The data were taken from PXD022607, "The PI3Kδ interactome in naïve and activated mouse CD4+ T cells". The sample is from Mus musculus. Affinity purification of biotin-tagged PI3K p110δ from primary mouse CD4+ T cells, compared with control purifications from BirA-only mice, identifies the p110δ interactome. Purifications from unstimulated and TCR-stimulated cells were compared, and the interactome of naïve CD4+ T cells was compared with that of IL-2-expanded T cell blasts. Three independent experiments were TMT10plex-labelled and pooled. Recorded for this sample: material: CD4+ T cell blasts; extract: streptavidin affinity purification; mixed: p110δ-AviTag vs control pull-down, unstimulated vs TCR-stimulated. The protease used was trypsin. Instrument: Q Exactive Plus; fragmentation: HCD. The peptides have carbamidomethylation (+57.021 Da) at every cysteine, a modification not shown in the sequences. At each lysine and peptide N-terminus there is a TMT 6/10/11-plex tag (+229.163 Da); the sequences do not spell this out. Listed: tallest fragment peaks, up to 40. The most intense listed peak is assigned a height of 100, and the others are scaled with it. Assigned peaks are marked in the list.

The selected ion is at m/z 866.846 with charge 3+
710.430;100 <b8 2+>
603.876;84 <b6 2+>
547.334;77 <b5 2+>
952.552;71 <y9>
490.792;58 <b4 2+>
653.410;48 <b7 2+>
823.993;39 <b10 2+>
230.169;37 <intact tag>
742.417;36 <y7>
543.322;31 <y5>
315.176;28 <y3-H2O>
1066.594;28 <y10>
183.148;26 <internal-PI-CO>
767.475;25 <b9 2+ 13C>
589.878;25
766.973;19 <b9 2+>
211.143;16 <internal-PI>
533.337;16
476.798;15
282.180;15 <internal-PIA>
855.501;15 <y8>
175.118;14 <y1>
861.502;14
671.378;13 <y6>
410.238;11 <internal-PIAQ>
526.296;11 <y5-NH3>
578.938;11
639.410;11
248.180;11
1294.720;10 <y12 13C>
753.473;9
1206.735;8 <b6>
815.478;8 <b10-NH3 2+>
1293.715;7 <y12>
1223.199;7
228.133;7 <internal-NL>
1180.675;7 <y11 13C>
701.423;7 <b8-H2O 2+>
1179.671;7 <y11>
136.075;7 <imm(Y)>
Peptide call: TYKELLVNLNPIAQPLASR - almost certain
Mods: only the fixed ones; Source protein: H/ACA ribonucleoprotein complex subunit 2 (Nhp2, Q9CRB2); Residues: 23-41; Organism: Mus musculus